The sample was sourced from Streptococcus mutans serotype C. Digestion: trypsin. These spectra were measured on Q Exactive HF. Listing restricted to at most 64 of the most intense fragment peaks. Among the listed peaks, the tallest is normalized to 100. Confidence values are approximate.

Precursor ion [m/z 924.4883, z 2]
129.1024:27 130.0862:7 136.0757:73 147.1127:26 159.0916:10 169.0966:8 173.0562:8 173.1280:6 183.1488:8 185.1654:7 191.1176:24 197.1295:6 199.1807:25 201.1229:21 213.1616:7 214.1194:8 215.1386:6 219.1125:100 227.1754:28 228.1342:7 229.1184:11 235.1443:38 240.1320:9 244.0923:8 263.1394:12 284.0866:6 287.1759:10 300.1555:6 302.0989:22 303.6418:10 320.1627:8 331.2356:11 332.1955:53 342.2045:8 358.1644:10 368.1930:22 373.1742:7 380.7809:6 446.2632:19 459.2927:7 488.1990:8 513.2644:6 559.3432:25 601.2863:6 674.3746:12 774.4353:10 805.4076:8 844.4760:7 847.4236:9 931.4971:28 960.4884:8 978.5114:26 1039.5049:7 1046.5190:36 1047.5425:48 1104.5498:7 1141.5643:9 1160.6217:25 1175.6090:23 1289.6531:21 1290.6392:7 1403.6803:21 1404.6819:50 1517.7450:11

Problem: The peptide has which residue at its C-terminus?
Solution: Lysine [K].

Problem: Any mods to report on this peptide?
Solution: No modifications to list.

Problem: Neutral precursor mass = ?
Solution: 1846.962 Da. Working: subtract the proton mass 1.00728 from the m/z, then multiply by 2.

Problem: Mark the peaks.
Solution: {"y1+": 147.1127, "y3+": 331.2356, "y4+": 446.2632, "y5+": 559.3432, "y6+": 674.3746, "y8+": 844.4760, "y9+": 931.4971, "y10+": 1046.5190, "y13+": 1403.6803, "b2+": 219.1125, "b3+": 332.1955, "b14+": 1517.7450, "y1-H2O+": 129.1024, "y1-NH3+": 130.0862, "a2+": 191.1176, "internal IDA": 300.1555, "internal LLD": 342.2045, "internal IDSG": 373.1742}

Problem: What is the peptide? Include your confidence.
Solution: FALLDEIDSGLDIDALK
Reliability: 99%